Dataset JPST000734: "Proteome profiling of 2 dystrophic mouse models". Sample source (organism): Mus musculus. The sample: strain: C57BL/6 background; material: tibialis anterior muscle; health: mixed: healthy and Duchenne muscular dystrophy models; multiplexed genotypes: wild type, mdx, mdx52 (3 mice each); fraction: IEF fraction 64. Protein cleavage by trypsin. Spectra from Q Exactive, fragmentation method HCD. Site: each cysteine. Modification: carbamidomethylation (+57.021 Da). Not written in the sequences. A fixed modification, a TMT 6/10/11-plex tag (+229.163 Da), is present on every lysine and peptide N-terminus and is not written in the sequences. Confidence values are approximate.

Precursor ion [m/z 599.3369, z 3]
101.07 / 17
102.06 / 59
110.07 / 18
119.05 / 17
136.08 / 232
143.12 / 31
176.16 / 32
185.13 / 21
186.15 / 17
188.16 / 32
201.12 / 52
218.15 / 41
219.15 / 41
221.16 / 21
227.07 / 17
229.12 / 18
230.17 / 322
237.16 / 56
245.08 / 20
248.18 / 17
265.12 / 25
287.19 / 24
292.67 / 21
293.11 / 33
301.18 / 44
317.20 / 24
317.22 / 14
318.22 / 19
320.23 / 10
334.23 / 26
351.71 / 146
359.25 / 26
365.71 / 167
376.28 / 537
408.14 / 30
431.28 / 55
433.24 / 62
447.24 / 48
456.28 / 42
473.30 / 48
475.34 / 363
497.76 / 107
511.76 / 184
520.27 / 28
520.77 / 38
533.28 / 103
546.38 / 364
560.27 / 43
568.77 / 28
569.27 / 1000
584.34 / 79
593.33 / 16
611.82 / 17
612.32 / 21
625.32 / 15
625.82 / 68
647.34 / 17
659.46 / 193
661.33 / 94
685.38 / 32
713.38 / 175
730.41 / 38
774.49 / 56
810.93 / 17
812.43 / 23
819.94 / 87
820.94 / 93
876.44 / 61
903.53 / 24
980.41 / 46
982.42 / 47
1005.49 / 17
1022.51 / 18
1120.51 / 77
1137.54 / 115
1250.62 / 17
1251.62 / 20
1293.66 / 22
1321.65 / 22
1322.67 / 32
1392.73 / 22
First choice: SRQEYEDIAVK
Est. probability: 99%
Also possible: n/a
PTMs: only the fixed ones; Calculated monoisotopic mass: 1794.9882 Da; Share of listed intensity explained: 78%; Bonds covered: 10 of 10; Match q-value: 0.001; Organism: Mus musculus
Fragment matches:
m/z 376.28: y1 +K
m/z 475.34: y2 +V
m/z 546.38: y3 +A
m/z 659.46: y4 +I
m/z 774.49: y5 +D
m/z 903.53: y6 +E
m/z 317.20: b1 +S
m/z 473.30: b2 +R
m/z 237.16: b2^2+
m/z 301.18: b3^2+ +Q
m/z 730.41: b4 +E
m/z 365.71: b4^2+
m/z 447.24: b5^2+ +Y
m/z 1022.51: b6 +E
m/z 511.76: b6^2+
m/z 1137.54: b7 +D
m/z 569.27: b7^2+
m/z 1250.62: b8 +I
m/z 625.82: b8^2+
m/z 1321.65: b9 +A
m/z 661.33: b9^2+
m/z 359.25: y1-17
m/z 456.28: b2-17
m/z 584.34: b3-17
m/z 292.67: b3-17^2+
m/z 713.38: b4-17
m/z 876.44: b5-17
m/z 1005.49: b6-17
m/z 1120.51: b7-17
m/z 560.27: b7-18^2+
m/z 1293.66: a9
m/z 593.33: prec-18^3+
m/z 185.13: internal-IA
m/z 201.12: internal-DI-28
m/z 227.07: internal-ED-18
m/z 229.12: internal-DI
m/z 245.08: internal-ED
m/z 265.12: internal-EY-28
m/z 293.11: internal-EY
m/z 408.14: internal-YED
m/z 101.07: imm(Q)
m/z 102.06: imm(E)
m/z 136.08: imm(Y)
m/z 230.17: cleaved tag
m/z 1251.62: b8 M+1
m/z 1322.67: b9 M+1